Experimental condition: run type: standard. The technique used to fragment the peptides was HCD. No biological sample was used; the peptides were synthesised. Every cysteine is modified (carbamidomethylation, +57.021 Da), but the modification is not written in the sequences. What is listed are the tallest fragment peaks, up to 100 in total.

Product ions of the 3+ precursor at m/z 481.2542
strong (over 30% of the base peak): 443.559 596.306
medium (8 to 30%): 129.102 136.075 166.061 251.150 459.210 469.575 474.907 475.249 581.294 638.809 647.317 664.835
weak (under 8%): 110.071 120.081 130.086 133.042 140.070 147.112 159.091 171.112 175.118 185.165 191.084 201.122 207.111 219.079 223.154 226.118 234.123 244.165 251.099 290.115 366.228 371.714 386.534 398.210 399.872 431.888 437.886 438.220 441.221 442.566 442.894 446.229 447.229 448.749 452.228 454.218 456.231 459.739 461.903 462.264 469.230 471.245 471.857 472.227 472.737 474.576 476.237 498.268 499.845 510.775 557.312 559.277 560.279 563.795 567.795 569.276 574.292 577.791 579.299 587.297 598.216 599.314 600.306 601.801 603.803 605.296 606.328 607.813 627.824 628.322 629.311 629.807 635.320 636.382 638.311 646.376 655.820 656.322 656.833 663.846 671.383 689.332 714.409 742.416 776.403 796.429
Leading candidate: IHGNSSDRLSSIR [confident, 99%]
Elemental formula: C58H100N22O21 | Calculated mass: 1440.7433 Da | Backbone bonds with an ion: 7 of 12 | Neutral mass: 1440.741 Da | Residues whose order the peaks leave open: S5-D7, R8-L9, S10-I12
Peak identities: 110.071: immonium H, 175.118: y1, 223.154: a2, 251.150: b2, 366.228: y6++, 443.559: y12+++, 462.264: y4, 475.249: prec-H2O+++, 510.775: y9++, 559.277: y10-NH3++, 567.795: y10++, 587.297: y11-H2O++, 596.306: y11++, 656.322: y12-NH3++, 664.835: y12++